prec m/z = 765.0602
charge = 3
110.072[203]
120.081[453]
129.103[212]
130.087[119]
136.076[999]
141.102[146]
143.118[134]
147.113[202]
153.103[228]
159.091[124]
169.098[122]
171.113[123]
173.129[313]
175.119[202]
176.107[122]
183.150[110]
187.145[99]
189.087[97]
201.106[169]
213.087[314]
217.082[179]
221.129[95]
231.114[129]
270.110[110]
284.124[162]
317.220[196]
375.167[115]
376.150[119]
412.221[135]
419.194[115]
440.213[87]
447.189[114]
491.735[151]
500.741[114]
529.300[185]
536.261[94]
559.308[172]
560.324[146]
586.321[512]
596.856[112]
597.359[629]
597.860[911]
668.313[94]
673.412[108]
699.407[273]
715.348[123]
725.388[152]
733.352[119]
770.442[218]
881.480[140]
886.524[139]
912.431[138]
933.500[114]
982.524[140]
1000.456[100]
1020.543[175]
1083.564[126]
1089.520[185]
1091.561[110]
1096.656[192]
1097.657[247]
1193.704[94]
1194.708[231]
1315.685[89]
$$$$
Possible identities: {"APYNISSPTSALASYALGPDGLK": "firm, 99%"}
Modifications: none | Calculated monoisotopic mass: 2292.1638 Da | Error: -2.2 ppm | Bonds covered: 12 of 22 | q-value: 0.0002 | Protein: histidinol-phosphate transaminase (NCU06360, Q7S9U6) | Measured neutral mass: 2292.159 Da
What each peak is: 136.076 -> Imm-Y; 586.321 -> y6; 699.407 -> y7; 770.442 -> y8; 129.103 -> y1-18; 147.113 -> y1; 317.220 -> y3; 529.300 -> y5; 1089.520 -> b11; 1020.543 -> y10; 141.102 -> a2; 715.348 -> b7-18; 169.098 -> b2; 733.352 -> b7; 130.087 -> y1-17; 375.167 -> internal PYN; 933.500 -> y9; 1091.561 -> y11; 270.110 -> internal GPD

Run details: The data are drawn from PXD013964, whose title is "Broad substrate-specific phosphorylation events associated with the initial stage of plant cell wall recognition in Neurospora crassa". Source organism: Neurospora crassa. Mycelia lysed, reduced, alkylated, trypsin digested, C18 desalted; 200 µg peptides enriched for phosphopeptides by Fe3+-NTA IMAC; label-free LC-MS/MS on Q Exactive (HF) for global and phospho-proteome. Sample details: strain: FGSC 2489; genotype: wild type; medium: Vogel's salts, pre-grown on 2% sucrose; treatment: D-galacturonic acid + L-rhamnose; dose: 1 mM each; time: 2 minute. Digestion was done with trypsin.